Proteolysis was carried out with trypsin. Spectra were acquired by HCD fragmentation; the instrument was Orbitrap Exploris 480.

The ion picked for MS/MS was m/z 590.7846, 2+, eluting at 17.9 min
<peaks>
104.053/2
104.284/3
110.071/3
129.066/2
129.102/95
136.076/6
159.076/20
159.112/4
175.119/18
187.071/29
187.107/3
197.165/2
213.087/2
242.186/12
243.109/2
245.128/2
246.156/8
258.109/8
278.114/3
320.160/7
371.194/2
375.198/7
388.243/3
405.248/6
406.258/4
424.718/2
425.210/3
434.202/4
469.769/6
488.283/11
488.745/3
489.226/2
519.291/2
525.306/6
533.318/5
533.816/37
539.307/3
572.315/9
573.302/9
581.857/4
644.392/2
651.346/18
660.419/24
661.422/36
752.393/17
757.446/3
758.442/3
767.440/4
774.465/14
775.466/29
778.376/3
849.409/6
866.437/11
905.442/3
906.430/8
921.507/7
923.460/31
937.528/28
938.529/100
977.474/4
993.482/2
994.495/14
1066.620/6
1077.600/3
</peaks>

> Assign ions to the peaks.
ion	m/z
y1 +R	175.119
y2 +A	246.156
y3 +E	375.198
y4 +L	488.283
y5 +Y	651.346
y6 +T	752.393
y7 +N	866.437
y8 +G	923.460
y9 +A	994.495
b2 +DA	187.071
b3 +A	258.109
y7-NH3	849.409
y7-H2O^2+	424.718
y7-NH3^2+	425.210
y8-H2O	905.442
y8-NH3	906.430
y9-NH3	977.474
y9-H2O^2+	488.745
a2	159.076
int AGN	243.109
immonium Y	136.076

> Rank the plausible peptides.
DAAGNTYLEAR
Certainty: 99%
Likely co-fragmented peptide: IKYNPFLKR (2+, m/z 589.86): b2 242.186, b3 405.248, b4 519.291, y5 660.419, y6 774.465, y7 937.528